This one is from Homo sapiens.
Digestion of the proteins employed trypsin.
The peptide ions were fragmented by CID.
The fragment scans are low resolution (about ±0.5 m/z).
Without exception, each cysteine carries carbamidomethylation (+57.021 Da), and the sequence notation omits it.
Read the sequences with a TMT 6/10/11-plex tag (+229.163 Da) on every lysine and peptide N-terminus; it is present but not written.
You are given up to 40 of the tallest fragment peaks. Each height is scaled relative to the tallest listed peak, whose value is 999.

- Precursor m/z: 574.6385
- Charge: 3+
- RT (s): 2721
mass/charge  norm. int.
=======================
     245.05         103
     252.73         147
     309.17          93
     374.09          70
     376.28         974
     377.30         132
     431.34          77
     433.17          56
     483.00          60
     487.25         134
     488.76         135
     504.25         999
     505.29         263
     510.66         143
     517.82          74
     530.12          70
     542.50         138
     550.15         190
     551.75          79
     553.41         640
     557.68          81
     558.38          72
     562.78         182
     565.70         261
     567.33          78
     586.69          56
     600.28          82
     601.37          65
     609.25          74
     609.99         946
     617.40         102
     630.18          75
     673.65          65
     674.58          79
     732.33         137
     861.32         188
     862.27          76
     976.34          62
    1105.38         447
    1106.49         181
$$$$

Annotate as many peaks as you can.
376.28 y1 +K, 504.25 y2 +Q, 252.73 y2 2+, 617.40 y3 +L, 309.17 y3 2+, 732.33 b4, 976.34 b6 +ED, 488.76 b6 2+, 1105.38 b7 +E, 553.41 b7 2+, 609.99 b8 2+ +L, 673.65 b9 2+ +Q, 600.28 y3-NH3, 861.32 b5 or y5, 377.30 y1 M+1, 505.29 y2 M+1, 1106.49 b7 M+1

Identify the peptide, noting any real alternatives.
IEEMEDELQK
Confidence: very strong, 99%

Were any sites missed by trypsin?
None.

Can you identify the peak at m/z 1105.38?
m/z 1105.38 represents b7, namely the first 7 residues (IEEMEDE), charge 1+.

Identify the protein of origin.
Transport and Golgi organization protein 1 homolog (MIA3, Q5JRA6), residues 1573 to 1582.